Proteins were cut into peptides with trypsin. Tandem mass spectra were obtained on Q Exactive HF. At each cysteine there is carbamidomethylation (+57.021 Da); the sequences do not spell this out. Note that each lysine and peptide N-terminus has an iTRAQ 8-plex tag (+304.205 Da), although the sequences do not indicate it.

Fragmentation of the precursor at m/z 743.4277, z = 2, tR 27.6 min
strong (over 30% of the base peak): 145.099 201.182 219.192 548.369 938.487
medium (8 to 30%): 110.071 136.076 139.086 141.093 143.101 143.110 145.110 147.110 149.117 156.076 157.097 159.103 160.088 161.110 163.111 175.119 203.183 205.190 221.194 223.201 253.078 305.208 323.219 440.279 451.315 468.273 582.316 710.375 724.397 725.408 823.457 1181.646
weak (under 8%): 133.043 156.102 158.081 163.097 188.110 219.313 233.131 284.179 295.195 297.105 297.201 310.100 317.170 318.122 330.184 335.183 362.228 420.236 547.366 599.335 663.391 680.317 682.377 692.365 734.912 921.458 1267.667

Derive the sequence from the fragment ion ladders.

The 2+ precursor at m/z 743.4277 corresponds to a neutral mass of 1484.841 Da.

y ladder, starting at 19.018 for water plus a proton, read from the C-terminus:
y1 451.315: +432.297 = K(+304.21)
y2 548.369: +97.054 = P
y3 663.391: +115.022 = D
From: last y ion; to: whole peptide (MH+); difference: 822.46 = an unassigned stretch

The b series goes from the N-terminus, and its starting value is a proton (1.007):
b1 468.273: +467.266 = Y with the terminal +304.21
b2 582.316: +114.043 = N
b3 710.375: +128.059 = Q
b4 823.457: +113.082 = L/I
b5 938.487: +115.030 = D
Last b ion to MH+ minus water: 529.35 = maybe K(+304.21) + P; order not shown

YNQIDPK, calculated mass 1484.845 Da, is the peptide that was matched. Telling L from I takes more than these masses.

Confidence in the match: 0.98
Fragment assignments:
m/z 451.315: y1
m/z 548.369: y2
m/z 663.391: y3
m/z 468.273: b1
m/z 582.316: b2
m/z 710.375: b3
m/z 823.457: b4
m/z 938.487: b5
m/z 692.365: b3-18
m/z 921.458: b5-17
m/z 440.279: a1
m/z 682.377: a3
m/z 734.912: parent-17(2+)
m/z 136.076: immonium Y
m/z 305.208: whole tag